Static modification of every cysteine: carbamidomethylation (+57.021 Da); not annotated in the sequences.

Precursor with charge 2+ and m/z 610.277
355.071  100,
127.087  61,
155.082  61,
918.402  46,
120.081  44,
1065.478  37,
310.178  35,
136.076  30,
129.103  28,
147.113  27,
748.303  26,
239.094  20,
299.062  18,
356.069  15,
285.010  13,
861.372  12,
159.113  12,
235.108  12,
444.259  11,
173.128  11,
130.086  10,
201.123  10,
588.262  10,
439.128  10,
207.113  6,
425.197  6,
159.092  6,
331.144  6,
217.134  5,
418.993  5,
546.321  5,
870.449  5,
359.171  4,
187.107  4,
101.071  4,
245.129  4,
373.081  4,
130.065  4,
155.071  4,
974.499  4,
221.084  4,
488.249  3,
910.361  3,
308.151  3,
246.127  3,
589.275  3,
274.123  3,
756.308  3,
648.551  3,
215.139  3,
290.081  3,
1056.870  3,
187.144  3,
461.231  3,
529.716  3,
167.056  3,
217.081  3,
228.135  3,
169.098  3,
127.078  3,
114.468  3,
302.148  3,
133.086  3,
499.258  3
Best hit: GPFGLCYDYK
How sure: very high, 99%
Elemental formula: C57H78N12O16S | Backbone bonds with an ion: 8 of 9 | From protein: Mucin-2 (MUC2, Q02817) | Organism: Homo sapiens | Precursor neutral mass: 1218.539 Da
Peak labels: y1 at 147.113, y2 at 310.178, y3 at 425.197, y4 at 588.262, y5 at 748.303, y6 at 861.372, y7 at 918.402, y8 at 1065.478, b2 at 155.082, b3 at 302.148, b4 at 359.171, b8 at 910.361, y1-H2O at 129.103, y1-NH3 at 130.086, a2 at 127.087, internal PF-CO at 217.134, internal PF at 245.129, internal LC-CO at 246.127, internal LC at 274.123, internal GLC at 331.144, internal CYD at 439.128, imm. F at 120.081, imm. Y at 136.076

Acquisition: Species: Homo sapiens. The sample: material: colorectal tissue, microdissected cells (FFPE); clinical group: normal mucosa. Which fragmentation method? HCD.